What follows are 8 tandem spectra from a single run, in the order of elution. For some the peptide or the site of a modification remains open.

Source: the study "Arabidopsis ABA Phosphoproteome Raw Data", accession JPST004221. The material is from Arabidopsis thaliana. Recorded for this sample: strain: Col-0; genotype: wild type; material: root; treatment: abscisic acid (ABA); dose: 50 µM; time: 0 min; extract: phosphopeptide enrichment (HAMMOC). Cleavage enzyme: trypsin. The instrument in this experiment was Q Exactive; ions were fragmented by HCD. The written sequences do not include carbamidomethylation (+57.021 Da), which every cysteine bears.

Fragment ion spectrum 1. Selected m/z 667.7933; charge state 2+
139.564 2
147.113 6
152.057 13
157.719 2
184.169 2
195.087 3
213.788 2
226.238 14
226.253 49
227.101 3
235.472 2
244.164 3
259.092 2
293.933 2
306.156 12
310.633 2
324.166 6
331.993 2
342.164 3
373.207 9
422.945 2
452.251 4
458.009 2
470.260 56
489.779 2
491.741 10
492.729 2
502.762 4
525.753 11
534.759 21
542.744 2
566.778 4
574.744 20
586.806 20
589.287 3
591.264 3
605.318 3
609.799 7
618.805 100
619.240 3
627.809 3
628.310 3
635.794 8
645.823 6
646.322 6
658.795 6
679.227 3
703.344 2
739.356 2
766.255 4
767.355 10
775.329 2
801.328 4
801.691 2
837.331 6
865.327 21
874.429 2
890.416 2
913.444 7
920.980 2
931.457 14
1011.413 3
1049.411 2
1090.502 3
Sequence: SVHGS[Phospho]AM[Oxidation]VPPEK, probability 65%; alternatively S[Phospho]VHGSAM[Oxidation]VPPEK, probability 30%
The site of the modification is ambiguous.
Taxon: Arabidopsis thaliana
Peak annotations for the first candidate:
| m/z | ion |
|---|---|
| 147.113 | y1 |
| 195.087 | int HG |
| 227.101 | int PE |
| 306.156 | b3-H2O |
| 324.166 | b3 |
| 373.207 | y3 |
| 452.251 | y4-H2O |
| 470.260 | y4 |
| 525.753 | y10-H3PO4++ |
| 542.744 | y10-CH4SO++ |
| 574.744 | y10++ |
| 618.805 | prec-H3PO4++ |
| 635.794 | prec-CH4SO++ |
| 658.795 | prec-H2O++ |
| 766.255 | b7 |
| 767.355 | b8-H3PO4 |
| 801.328 | b8-CH4SO |
| 837.331 | a8 |
| 865.327 | b8 |
| 913.444 | y9-H3PO4 |
| 1011.413 | y9 |
| 1090.502 | b11-H3PO4 |

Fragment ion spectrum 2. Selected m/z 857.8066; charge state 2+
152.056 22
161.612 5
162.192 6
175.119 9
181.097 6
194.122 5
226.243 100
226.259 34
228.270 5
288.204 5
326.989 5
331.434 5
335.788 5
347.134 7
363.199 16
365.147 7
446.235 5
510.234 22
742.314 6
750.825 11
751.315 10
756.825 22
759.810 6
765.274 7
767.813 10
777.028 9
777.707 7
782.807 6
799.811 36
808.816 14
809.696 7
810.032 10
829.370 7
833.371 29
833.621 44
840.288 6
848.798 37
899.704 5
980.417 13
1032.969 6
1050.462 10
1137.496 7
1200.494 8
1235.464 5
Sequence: QPS[Phospho]SSDS[Phospho]ENIM[Oxidation]STR, probability 40%; alternatively QPSS[Phospho]SDS[Phospho]ENIM[Oxidation]STR, probability 30%; alternatively QPSS[Phospho]S[Phospho]DSENIM[Oxidation]STR, probability 10%; alternatively QPS[Phospho]SS[Phospho]DSENIM[Oxidation]STR, probability 5%
The site of the modification is ambiguous.
Peak annotations for the first candidate:
| m/z | ion |
|---|---|
| 175.119 | y1 |
| 363.199 | y3 |
| 446.235 | y4-CH4SO |
| 510.234 | y4 |
| 808.816 | prec-H3PO4++ |
| 848.798 | prec-H2O++ |
| 1050.462 | y9-H3PO4 |
| 1137.496 | y10-H3PO4 |
| 1235.464 | y10 |

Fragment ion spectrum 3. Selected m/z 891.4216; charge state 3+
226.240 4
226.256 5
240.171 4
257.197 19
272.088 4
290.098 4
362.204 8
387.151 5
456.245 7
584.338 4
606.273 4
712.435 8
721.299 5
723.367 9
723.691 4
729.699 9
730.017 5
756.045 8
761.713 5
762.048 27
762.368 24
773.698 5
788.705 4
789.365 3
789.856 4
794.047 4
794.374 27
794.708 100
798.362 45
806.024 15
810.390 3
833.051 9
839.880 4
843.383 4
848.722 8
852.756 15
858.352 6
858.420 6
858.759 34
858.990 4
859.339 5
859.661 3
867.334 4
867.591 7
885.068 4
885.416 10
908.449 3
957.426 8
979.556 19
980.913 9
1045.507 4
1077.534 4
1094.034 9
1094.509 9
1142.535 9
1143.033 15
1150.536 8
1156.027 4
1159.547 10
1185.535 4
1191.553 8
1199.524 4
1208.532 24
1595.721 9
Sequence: KKPTEKPST[Phospho]PPSEEVVHDEDSQK, probability 95%
Formula: C110H179N30O45P
Peak annotations:
| m/z | ion |
|---|---|
| 240.171 | b2-NH3 |
| 257.197 | b2 |
| 362.204 | y3 |
| 456.245 | int KPTE |
| 584.338 | b5 |
| 606.273 | y5 |
| 712.435 | b6 |
| 721.299 | y6 |
| 789.365 | y14-H2O++ |
| 789.856 | y14-NH3++ |
| 798.362 | y14++ |
| 806.024 | y21+++ |
| 839.880 | y15-H3PO4++ |
| 848.722 | y22+++ |
| 858.352 | y7 |
| 858.420 | b15++ |
| 858.759 | prec-H3PO4+++ |
| 885.416 | prec-H2O+++ |
| 957.426 | y8 |
| 979.556 | b9-H3PO4 |
| 980.913 | y17++ |
| 1077.534 | b9 |
| 1156.027 | b20++ |
| 1159.547 | y21-H3PO4++ |
| 1185.535 | y10 |
| 1208.532 | y21++ |
| 1595.721 | y14 |

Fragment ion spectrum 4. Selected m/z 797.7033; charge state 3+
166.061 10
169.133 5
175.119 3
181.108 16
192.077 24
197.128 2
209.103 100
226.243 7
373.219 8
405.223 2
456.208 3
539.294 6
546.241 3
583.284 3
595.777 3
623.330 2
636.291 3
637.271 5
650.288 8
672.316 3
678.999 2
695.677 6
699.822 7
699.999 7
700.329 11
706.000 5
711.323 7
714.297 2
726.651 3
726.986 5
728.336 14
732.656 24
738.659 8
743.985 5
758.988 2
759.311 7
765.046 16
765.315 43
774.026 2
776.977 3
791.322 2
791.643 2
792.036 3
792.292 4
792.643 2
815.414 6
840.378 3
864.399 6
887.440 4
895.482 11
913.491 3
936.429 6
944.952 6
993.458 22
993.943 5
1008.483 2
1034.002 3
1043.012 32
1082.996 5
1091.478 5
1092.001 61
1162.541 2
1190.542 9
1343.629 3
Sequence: AHPVDGSPATDGGHVPMKPS[Phospho]PTR, probability 90%
Formula: C98H156N31O35PS; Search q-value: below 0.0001
Peak annotations:
| m/z | ion |
|---|---|
| 169.133 | int PV-CO |
| 175.119 | y1 |
| 181.108 | a2 |
| 197.128 | int PV |
| 209.103 | b2 |
| 373.219 | y3 |
| 405.223 | b4 |
| 456.208 | int PVDGS |
| 539.294 | y5-H3PO4 |
| 623.330 | y12-H3PO4++ |
| 637.271 | y5 |
| 650.288 | b14++ |
| 672.316 | y12++ |
| 699.822 | b15++ |
| 700.329 | b15++ 13C |
| 728.336 | y21+++ |
| 765.046 | prec-H3PO4+++ |
| 774.026 | y22+++ |
| 815.414 | y16-H3PO4++ |
| 864.399 | y16++ |
| 887.440 | y18-H3PO4++ |
| 895.482 | y8-H3PO4 |
| 936.429 | y18++ |
| 944.952 | y19-H3PO4++ |
| 993.458 | y8 |
| 993.943 | y19++ |
| 1043.012 | y21-H3PO4++ |
| 1082.996 | y21-H2O++ |
| 1092.001 | y21++ |
| 1343.629 | y12 |

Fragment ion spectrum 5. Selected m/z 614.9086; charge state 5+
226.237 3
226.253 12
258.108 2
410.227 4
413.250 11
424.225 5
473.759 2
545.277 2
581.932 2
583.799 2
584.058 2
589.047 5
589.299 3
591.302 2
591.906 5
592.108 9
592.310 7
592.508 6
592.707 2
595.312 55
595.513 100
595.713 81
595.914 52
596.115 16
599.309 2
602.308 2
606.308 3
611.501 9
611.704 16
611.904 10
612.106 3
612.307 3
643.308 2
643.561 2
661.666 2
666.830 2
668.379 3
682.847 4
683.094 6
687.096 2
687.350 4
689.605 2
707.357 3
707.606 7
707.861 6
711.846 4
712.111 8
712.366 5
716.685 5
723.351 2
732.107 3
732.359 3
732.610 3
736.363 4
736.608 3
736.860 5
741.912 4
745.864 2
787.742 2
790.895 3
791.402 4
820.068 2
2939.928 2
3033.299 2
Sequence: KVQEQPHVEQESAFSTRPS[Phospho]PARPVSAK, probability 80%
Peak annotations:
| m/z | ion |
|---|---|
| 413.250 | y8++ |
| 424.225 | b7++ |
| 473.759 | b8++ |
| 545.277 | y10++ |
| 595.312 | prec-H3PO4^5 |
| 595.513 | prec-H3PO4^5 13C |
| 595.713 | prec-H3PO4^5 13C2 |
| 595.914 | prec-H3PO4^5 13C3 |
| 602.308 | b10++ |
| 611.501 | prec-NH3^5 |
| 611.704 | prec-NH3^5 13C |
| 611.904 | prec-NH3^5 13C2 |
| 612.106 | prec-NH3^5 13C3 |
| 666.830 | b11++ |
| 668.379 | y13-H3PO4++ |
| 736.860 | b13-H2O++ |
| 741.912 | y14-H3PO4++ |
| 745.864 | b13++ |
| 790.895 | y14++ |
| 791.402 | y14++ 13C |
| 820.068 | y22+++ |

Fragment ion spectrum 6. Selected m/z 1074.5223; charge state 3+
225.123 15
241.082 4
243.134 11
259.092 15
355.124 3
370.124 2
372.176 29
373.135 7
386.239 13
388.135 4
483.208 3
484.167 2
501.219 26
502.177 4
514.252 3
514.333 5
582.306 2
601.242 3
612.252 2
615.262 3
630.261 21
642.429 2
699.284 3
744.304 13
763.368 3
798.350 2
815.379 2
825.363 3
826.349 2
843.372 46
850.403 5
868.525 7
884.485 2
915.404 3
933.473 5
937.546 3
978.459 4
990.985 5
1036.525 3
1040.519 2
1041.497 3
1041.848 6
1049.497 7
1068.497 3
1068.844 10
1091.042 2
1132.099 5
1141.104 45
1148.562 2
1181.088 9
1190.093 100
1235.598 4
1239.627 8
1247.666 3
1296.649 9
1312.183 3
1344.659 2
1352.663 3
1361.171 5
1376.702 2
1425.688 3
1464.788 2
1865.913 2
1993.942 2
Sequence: [Acetyl]-SIEEENVPTTVDSGAADTTVKS[Phospho]PEKKPAAK, probability 95%
Formula: C133H222N35O55P; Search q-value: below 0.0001
Peak annotations:
| m/z | ion |
|---|---|
| 225.123 | b2-H2O |
| 241.082 | int EE-H2O |
| 243.134 | b2 |
| 259.092 | int EE |
| 355.124 | int EEN-H2O |
| 370.124 | int EEE-H2O |
| 372.176 | b3 |
| 373.135 | int EEN |
| 386.239 | y4 |
| 388.135 | int EEE |
| 483.208 | b4-H2O |
| 501.219 | b4 |
| 502.177 | int EEEN |
| 514.252 | int PTTVD |
| 514.333 | y5 |
| 612.252 | b5-H2O |
| 630.261 | b5 |
| 642.429 | y6 |
| 744.304 | b6 |
| 815.379 | a7 |
| 825.363 | b7-H2O |
| 826.349 | b7-NH3 |
| 843.372 | b7 |
| 868.525 | y8 |
| 884.485 | y18-H3PO4++ |
| 933.473 | y18++ |
| 937.546 | y9-H3PO4 |
| 990.985 | y19++ |
| 1040.519 | y20++ |
| 1068.844 | prec-NH3+++ |
| 1091.042 | y21++ |
| 1141.104 | y23-H3PO4++ |
| 1181.088 | y23-H2O++ |
| 1190.093 | y23++ |
| 1239.627 | y24++ |
| 1247.666 | y25-H3PO4++ |
| 1296.649 | y25++ |
| 1312.183 | y26-H3PO4++ |
| 1352.663 | y26-NH3++ |
| 1361.171 | y26++ |
| 1376.702 | y27-H3PO4++ |
| 1425.688 | y27++ |
| 1464.788 | y13 |

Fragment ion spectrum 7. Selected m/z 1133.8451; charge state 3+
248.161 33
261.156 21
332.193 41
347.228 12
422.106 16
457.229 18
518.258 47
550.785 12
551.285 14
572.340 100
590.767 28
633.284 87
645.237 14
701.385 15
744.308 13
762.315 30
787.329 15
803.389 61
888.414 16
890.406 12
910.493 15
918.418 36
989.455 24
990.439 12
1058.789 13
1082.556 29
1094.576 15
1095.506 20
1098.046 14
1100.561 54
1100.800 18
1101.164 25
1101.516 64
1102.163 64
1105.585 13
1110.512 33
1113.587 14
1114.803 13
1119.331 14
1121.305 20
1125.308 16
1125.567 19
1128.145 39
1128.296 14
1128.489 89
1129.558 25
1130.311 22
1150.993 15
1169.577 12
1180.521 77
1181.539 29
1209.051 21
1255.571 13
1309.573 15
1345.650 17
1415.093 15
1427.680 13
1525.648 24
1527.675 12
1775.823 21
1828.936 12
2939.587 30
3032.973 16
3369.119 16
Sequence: ESSTEEVKPSASIATEEVSEEPNTS[Phospho]EPQVTK, probability 60%; alternatively ESSTEEVKPSASIATEEVSEEPNT[Phospho]SEPQVTK, probability 30%
The site of the modification is ambiguous.
Peak annotations for the first candidate:
| m/z | ion |
|---|---|
| 248.161 | y2 |
| 347.228 | y3 |
| 572.340 | y5 |
| 590.767 | y10++ |
| 645.237 | b6-H2O |
| 701.385 | y6 |
| 744.308 | b7-H2O |
| 762.315 | b7 |
| 888.414 | b17++ |
| 890.406 | b8 |
| 1082.556 | y10-H3PO4 |
| 1101.516 | b21-H2O++ |
| 1110.512 | b21++ |
| 1180.521 | y10 |
| 1255.571 | y23++ |
| 1309.573 | y11 |
| 1345.650 | b13 |
| 1427.680 | y13-H3PO4 |
| 1525.648 | y13 |
| 1775.823 | b17 |

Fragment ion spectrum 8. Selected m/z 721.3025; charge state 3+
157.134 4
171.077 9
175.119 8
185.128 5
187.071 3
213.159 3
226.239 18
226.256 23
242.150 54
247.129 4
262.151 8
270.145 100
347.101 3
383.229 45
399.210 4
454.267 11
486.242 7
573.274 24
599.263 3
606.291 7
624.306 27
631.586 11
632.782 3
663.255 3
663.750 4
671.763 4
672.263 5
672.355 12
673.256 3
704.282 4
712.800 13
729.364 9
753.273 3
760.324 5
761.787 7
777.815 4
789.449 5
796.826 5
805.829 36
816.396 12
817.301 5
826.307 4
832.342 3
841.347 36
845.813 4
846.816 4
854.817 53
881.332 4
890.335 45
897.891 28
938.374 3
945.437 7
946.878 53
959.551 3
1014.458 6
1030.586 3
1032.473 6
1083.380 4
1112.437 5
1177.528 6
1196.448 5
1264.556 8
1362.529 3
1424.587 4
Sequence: [Acetyl]-AGVLAGECSYS[Phospho]ESGVSSHSR, probability 85%; alternatively [Acetyl]-AGVLAGECS[Phospho]YSESGVSSHSR, probability 10%
The site of the modification is ambiguous.
Formula: C84H133N26O37PS
Peak annotations for the first candidate:
| m/z | ion |
|---|---|
| 157.134 | int LA-CO |
| 171.077 | b2 |
| 175.119 | y1 |
| 185.128 | int LA |
| 187.071 | int GE |
| 213.159 | int VL |
| 242.150 | a3 |
| 262.151 | y2 |
| 270.145 | b3 |
| 347.101 | int GEC |
| 383.229 | b4 |
| 399.210 | y3 |
| 454.267 | b5 |
| 486.242 | y4 |
| 573.274 | y5 |
| 631.586 | y17+++ |
| 632.782 | y12-H3PO4++ |
| 673.256 | y12-NH3++ |
| 712.800 | y13-H3PO4++ |
| 729.364 | y7 |
| 753.273 | y13-NH3++ |
| 761.787 | y13++ |
| 805.829 | y15-H3PO4++ |
| 816.396 | y8 |
| 817.301 | y14-H2O++ |
| 826.307 | y14++ |
| 841.347 | y16-H3PO4++ |
| 845.813 | y15-H2O++ |
| 854.817 | y15++ |
| 881.332 | y16-H2O++ |
| 890.335 | y16++ |
| 897.891 | y17-H3PO4++ |
| 945.437 | y9 |
| 946.878 | y17++ |
| 1014.458 | y10-H3PO4 |
| 1112.437 | y10 |
| 1177.528 | y11-H3PO4 |
| 1264.556 | y12-H3PO4 |
| 1362.529 | y12 |
| 1424.587 | y13-H3PO4 |